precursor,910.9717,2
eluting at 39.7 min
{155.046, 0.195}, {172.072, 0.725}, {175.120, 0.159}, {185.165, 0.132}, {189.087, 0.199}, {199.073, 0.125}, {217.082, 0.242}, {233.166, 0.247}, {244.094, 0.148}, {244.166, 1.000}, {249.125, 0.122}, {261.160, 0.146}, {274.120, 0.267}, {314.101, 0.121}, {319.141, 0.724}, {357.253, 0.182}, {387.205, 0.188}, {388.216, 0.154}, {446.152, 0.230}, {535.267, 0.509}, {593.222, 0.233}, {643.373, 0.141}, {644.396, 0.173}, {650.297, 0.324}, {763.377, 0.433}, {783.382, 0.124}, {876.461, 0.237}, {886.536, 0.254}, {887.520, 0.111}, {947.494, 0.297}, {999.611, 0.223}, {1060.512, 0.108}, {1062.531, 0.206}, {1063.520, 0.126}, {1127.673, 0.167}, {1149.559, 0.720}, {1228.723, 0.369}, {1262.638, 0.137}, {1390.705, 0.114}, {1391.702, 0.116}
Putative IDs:
1. DTDNFTQIEISSIIPK (99%)
Calculated mass: 1819.9204 Da; Mass error: +4.7 ppm; Explained intensity: 34%; Bonds covered: 9 of 15; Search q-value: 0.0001; Order not fixed by the main ion series: D1-T2, D3-N4, E9-I10, S11-I13, P15-K16
Interpreted peaks:
{155.046, 0.195} = ?, {172.072, 0.725} = ?, {175.120, 0.159} = ?, {185.165, 0.132} = ?, {189.087, 0.199} = a2, {199.073, 0.125} = b2-H2O, {217.082, 0.242} = b2, {233.166, 0.247} = ?, {244.094, 0.148} = ?, {244.166, 1.000} = y2, {249.125, 0.122} = ?, {261.160, 0.146} = ?, {274.120, 0.267} = ?, {314.101, 0.121} = b3-H2O, {319.141, 0.724} = ?, {357.253, 0.182} = y3, {387.205, 0.188} = ?, {388.216, 0.154} = ?, {446.152, 0.230} = b4, {535.267, 0.509} = ?, {593.222, 0.233} = b5, {643.373, 0.141} = ?, {644.396, 0.173} = y6, {650.297, 0.324} = ?, {763.377, 0.433} = ?, {783.382, 0.124} = ?, {876.461, 0.237} = ?, {886.536, 0.254} = y8, {887.520, 0.111} = ?, {947.494, 0.297} = ?, {999.611, 0.223} = y9, {1060.512, 0.108} = ?, {1062.531, 0.206} = ?, {1063.520, 0.126} = ?, {1127.673, 0.167} = y10, {1149.559, 0.720} = ?, {1228.723, 0.369} = y11, {1262.638, 0.137} = ?, {1390.705, 0.114} = ?, {1391.702, 0.116} = ?
Further peaks fit a co-eluting peptide: GNFLFTSESVNEGHPDKIC(+57.02)DQISDAILDSC(+57.02)LR, 4+, precursor 910.18. Ions: b2 172.072, y1 175.120, b3 319.141, y4 535.267, y5 650.297, y6 763.377, y7 876.461, y8 947.494, y9 1062.531, y10 1149.559, y11 1262.638, y12 1390.705

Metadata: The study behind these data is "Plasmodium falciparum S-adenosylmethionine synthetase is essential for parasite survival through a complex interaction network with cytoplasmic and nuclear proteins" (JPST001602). Sample details: organism: Plasmodium falciparum; strain: NF54; extract: streptavidin pull-down of biotinylated proteins; method: nanoLC-MS/MS Orbitrap Exploris 480 DDA positive mode. The proteins had been digested by trypsin. Fragmentation was carried out by HCD.